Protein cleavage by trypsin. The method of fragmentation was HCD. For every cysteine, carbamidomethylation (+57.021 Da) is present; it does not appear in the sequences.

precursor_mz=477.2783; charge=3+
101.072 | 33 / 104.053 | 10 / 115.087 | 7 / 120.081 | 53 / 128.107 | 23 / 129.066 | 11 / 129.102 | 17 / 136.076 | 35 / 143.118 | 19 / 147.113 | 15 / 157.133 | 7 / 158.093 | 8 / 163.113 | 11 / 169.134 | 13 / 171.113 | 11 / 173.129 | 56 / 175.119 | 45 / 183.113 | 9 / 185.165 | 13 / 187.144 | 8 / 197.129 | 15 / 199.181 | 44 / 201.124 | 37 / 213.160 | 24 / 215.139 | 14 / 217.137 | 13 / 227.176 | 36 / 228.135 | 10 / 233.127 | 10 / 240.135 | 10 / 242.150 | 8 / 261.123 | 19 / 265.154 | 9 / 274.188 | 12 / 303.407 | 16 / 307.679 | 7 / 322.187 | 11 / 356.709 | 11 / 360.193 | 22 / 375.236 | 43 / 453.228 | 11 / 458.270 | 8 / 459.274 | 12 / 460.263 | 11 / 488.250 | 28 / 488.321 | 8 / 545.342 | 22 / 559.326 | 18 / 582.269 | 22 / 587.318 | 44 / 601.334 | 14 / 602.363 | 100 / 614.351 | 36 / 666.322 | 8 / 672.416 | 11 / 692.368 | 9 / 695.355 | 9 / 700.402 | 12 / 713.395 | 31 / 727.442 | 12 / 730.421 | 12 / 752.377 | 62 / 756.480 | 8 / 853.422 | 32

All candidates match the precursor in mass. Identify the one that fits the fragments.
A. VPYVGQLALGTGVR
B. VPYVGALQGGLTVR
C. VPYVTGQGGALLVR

B: VPYVGALQGGLTVR. In terms of matched b and y ions, the counts are 5 for A, 11 for B and 4 for C.

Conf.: near certain
Matched peaks: {"101.07": "imm(Q)", "136.08": "imm(Y)", "158.09": "y1-NH3+", "169.13": "a2+", "175.12": "y1+", "197.13": "b2+", "228.14": "int. VGA", "242.15": "int. GAL", "274.19": "y2+", "356.71": "y7-H2O++", "360.19": "b3+", "375.24": "y3+", "488.25": "int. PYVGA", "488.32": "y4+", "545.34": "y5+", "559.33": "a6+", "587.32": "b6+", "601.33": "int. PYVGAL", "602.36": "y6+", "700.40": "b7+", "713.40": "y7-NH3+", "730.42": "y7+"}